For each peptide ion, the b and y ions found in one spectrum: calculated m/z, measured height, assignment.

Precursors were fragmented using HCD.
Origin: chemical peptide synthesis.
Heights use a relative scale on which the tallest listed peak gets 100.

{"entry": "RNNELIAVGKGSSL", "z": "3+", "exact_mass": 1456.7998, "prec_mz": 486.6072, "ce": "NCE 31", "peakList": [[132.102,7,"y1"],[219.134,5,"y2"],[257.622,10,"b4++"],[314.164,8,"b5++"],[324.190,6,"y7++"],[370.706,5,"b6++"],[385.194,9,"b3"],[406.225,2,"b7++"],[491.282,8,"y5"],[514.237,71,"b4"],[548.304,64,"y6"],[627.321,100,"b5"],[647.372,36,"y7"],[718.409,50,"y8"],[740.405,30,"b6"],[811.442,21,"b7"],[831.493,10,"y9"],[910.510,2,"b8"]]}

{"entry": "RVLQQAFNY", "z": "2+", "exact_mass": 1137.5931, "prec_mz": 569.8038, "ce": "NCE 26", "peakList": [[182.081,26,"y1"],[249.163,3,"b4++"],[256.177,4,"b2"],[296.124,44,"y2"],[313.193,22,"b5++"],[348.711,35,"b6++"],[369.261,15,"b3"],[422.245,6,"b7++"],[443.193,8,"y3"],[479.267,4,"b8++"],[497.319,25,"b4"],[514.230,2,"y4"],[625.378,45,"b5"],[642.288,2,"y5"],[696.415,96,"b6"],[843.484,100,"b7"],[957.526,44,"b8"]]}

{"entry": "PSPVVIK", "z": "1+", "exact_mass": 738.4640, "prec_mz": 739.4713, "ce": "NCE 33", "peakList": [[147.113,21,"y1"],[185.092,15,"b2"],[260.197,15,"y2"],[282.145,9,"b3"],[359.265,54,"y3"],[381.213,74,"b4"],[458.334,12,"y4"],[480.282,100,"b5"],[555.386,74,"y5"],[593.366,34,"b6"],[642.419,16,"y6"]]}

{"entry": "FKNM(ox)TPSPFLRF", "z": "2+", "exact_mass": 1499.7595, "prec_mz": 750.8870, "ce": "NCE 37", "peakList": [[166.086,6,"y1"],[276.171,15,"b2"],[322.187,6,"y2"],[390.214,12,"b3"],[435.271,4,"y3"],[582.340,2,"y4"],[677.353,5,"y11++"],[679.393,21,"y5"],[766.425,8,"y6"],[863.477,100,"y7"],[964.525,25,"y8"],[1111.560,6,"y9"],[1225.603,9,"y10"]]}